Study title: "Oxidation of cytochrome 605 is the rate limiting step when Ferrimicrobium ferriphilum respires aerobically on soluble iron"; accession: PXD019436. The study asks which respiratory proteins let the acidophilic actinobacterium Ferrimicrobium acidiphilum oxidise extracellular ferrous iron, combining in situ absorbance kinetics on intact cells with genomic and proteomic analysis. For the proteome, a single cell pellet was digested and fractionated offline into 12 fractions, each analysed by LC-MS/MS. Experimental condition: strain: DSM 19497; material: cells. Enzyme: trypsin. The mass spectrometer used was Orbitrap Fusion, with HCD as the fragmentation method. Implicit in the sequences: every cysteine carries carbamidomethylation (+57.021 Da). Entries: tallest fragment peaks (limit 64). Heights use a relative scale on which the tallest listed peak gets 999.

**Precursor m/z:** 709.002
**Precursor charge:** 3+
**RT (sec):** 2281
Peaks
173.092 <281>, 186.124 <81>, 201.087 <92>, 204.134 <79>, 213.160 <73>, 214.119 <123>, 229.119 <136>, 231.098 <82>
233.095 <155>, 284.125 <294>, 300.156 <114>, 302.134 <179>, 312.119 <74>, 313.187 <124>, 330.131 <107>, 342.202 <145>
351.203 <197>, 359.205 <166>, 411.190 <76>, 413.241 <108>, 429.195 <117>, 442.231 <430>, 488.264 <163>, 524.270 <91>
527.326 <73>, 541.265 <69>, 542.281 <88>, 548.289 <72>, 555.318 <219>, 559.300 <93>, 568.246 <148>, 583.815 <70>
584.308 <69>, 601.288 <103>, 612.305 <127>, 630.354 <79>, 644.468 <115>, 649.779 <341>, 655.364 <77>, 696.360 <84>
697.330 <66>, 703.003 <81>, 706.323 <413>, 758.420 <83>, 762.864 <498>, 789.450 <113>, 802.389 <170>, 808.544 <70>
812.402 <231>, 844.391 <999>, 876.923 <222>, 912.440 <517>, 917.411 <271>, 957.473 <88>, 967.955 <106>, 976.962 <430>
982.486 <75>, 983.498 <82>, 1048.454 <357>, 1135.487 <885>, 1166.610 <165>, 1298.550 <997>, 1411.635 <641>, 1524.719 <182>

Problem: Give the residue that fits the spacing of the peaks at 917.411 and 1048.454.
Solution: The two peaks differ by 131.043; this matches methionine (M), residue mass 131.040.

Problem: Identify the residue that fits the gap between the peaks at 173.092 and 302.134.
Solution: Gap of 129.042 observed, consistent with residue mass 129.043 for glutamate (E).

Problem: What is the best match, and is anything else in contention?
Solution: ATEAEVILYSMDNEAHFGK, secure

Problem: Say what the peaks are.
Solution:
m/z 1298.550: y11+
m/z 1135.487: y10+
m/z 1411.635: y12+
m/z 912.440: y16++
m/z 762.864: y13++
m/z 976.962: y17++
m/z 706.323: y12++
m/z 1048.454: y9+
m/z 649.779: y11++
m/z 284.125: b3-H2O+
m/z 173.092: b2+
m/z 917.411: y8+
m/z 812.402: y14++
m/z 876.923: y15++
m/z 351.203: y3+
m/z 1524.719: y13+
m/z 302.134: b3+
m/z 802.389: y7+
m/z 488.264: y4+
m/z 568.246: y10++
m/z 342.202: int EVI
m/z 229.119: int EV
m/z 300.156: int AEV
m/z 413.241: int AEVI
m/z 330.131: int EAE
m/z 967.955: y17-H2O++
m/z 601.288: b6+
m/z 559.300: y5+
m/z 201.087: int EA
m/z 542.281: y5-NH3+
m/z 696.360: b7-H2O+
m/z 231.098: int TE
m/z 186.124: y2-H2O+
m/z 703.003: prec-H2O+++
m/z 204.134: y2+
m/z 312.119: int EAE-H2O
m/z 213.160: int VI

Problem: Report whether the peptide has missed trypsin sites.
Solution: Missed sites: 0.

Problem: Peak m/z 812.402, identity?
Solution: mz=812.402; ion=y14++; description=the last 14 residues (VILYSMDNEAHFGK), charge 2+

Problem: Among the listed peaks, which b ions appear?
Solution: b2, b3 and b6.

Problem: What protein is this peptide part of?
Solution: Type I restriction enzyme EcoKI subunit R (FEAC_19760, A0A0D8FT05), residues 374 to 392; it is shared, with other genes numbering 1.